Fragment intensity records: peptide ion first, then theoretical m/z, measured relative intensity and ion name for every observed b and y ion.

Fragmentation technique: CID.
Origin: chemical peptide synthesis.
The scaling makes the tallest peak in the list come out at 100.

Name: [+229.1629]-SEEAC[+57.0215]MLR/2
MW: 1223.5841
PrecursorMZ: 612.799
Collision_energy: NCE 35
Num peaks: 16
175.119 15 y1
288.203 6 y2
317.202 12 b1
325.659 2 y5++
419.243 9 y3
446.245 41 b2
454.702 2 y7++
575.287 71 b3
579.274 87 y4
646.325 27 b4
650.311 71 y5
779.354 48 y6
806.355 71 b5
908.396 22 y7
937.396 100 b6
1050.480 73 b7

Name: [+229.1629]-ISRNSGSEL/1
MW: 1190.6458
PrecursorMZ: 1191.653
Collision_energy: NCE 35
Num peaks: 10
343.254 2 b1
430.286 3 b2
586.387 14 b3
700.430 6 b4
762.374 4 y7
787.462 3 b5
844.484 3 b6
849.406 9 y8
931.516 11 b7
1060.558 100 b8

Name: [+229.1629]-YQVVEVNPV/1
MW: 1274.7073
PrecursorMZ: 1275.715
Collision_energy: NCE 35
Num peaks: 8
393.234 1 b1
521.292 6 b2
620.361 10 b3
719.429 15 b4
848.472 41 b5
947.540 61 b6
1061.583 100 b7
1158.636 3 b8

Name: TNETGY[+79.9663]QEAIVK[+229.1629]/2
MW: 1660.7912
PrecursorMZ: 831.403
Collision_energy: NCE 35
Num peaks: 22
345.140 4 b3
376.276 69 y1
446.188 4 b4
458.787 2 y6++
475.344 100 y2
503.210 2 b5
588.428 38 y3
608.812 3 y8++
659.465 40 y4
723.858 17 y10++
746.239 11 b6
780.879 6 y11++
788.508 31 y5
874.298 7 b7
916.567 20 y6
1003.340 9 b8
1074.378 13 b9
1159.596 15 y7
1187.462 35 b10
1216.618 20 y8
1286.530 35 b11
1317.665 13 y9

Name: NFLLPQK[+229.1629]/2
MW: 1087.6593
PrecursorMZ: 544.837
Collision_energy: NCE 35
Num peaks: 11
262.119 4 b2
357.739 4 y4++
375.203 35 b3
376.276 10 y1
414.281 3 y5++
487.815 1 y6++
488.287 52 b4
601.387 100 y3
713.398 2 b6
714.471 12 y4
827.555 4 y5

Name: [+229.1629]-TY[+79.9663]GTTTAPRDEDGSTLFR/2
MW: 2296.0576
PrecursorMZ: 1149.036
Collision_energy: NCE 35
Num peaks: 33
435.271 2 y3
536.319 3 y4
574.248 2 b2
623.351 1 y5
646.815 1 y11++
680.373 100 y6
682.334 6 y12++
732.317 1 b4
751.840 1 b11++
795.400 9 y7
833.905 1 y15++
837.864 3 b13++
862.416 2 y16++
881.380 1 b14++
924.442 32 y8
931.904 2 b15++
934.412 2 b6
983.931 2 y17++
988.446 6 b16++
1005.449 6 b7
1039.469 7 y9
1061.980 10 b17++
1102.502 25 b8
1195.570 2 y10
1258.603 6 b9
1292.623 12 y11
1363.660 5 y12
1373.630 22 b10
1464.708 3 y13
1502.673 8 b11
1565.755 1 y14
1617.699 50 b12
1674.721 1 b13

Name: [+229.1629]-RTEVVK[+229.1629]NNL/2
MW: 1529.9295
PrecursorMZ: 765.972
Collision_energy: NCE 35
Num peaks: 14
386.271 7 b1
487.319 2 b2
586.382 17 b6++
616.362 14 b3
643.403 18 b7++
700.425 100 b8++
715.430 5 b4
717.446 18 y4
814.498 6 b5
816.514 8 y5
915.582 17 y6
1044.625 4 y7
1145.673 16 y8
1285.799 1 b7

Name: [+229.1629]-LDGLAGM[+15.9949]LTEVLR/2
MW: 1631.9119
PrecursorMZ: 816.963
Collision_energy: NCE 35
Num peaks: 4
458.281 100 b2
628.387 17 b4
699.424 33 b5
1175.645 50 y11